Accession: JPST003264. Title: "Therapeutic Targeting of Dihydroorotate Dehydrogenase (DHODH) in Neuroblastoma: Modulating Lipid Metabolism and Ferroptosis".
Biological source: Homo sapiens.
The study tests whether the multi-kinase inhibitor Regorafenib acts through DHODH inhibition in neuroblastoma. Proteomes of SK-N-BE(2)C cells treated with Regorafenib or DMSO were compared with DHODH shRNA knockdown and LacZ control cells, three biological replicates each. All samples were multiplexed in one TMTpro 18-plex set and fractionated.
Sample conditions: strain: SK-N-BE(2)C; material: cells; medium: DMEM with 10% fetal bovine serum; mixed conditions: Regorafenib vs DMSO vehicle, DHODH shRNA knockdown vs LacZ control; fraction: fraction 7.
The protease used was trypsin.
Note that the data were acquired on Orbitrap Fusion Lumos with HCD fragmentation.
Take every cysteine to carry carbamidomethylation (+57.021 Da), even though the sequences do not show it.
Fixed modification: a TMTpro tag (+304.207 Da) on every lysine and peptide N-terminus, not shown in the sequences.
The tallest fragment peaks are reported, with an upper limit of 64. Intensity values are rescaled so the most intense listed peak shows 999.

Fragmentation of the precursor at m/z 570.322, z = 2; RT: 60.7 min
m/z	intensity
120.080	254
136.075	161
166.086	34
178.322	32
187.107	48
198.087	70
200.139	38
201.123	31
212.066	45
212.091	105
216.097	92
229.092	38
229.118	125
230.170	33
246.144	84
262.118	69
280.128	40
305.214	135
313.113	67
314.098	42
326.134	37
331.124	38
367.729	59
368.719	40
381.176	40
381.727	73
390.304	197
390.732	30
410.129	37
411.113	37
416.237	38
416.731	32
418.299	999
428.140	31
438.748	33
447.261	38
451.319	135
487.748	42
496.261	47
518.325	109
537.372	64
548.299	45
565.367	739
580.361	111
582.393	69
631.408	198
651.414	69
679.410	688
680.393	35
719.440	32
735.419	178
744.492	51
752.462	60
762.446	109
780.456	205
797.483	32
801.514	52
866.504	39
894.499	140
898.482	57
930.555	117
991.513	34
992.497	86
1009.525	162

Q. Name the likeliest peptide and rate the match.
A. IFNTNNL - 0.90

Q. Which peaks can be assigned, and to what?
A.
mz,ion
120.080,imm F
198.087,internal-NT-H2O
216.097,internal-NT
229.092,internal-NN
229.118,y2-NH3
246.144,y2
262.118,internal-FN
305.214,whole tag
390.304,a1
418.299,b1
537.372,a2
565.367,b2
651.414,a3
679.410,b3
752.462,a4
762.446,b4-H2O
780.456,b4
866.504,a5
894.499,b5
991.513,b6-NH3

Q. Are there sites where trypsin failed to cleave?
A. There are none.

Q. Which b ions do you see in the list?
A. b1, b2, b3, b4 and b5.

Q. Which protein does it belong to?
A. UTP--glucose-1-phosphate uridylyltransferase (UGP2, Q16851), residues 326 to 332.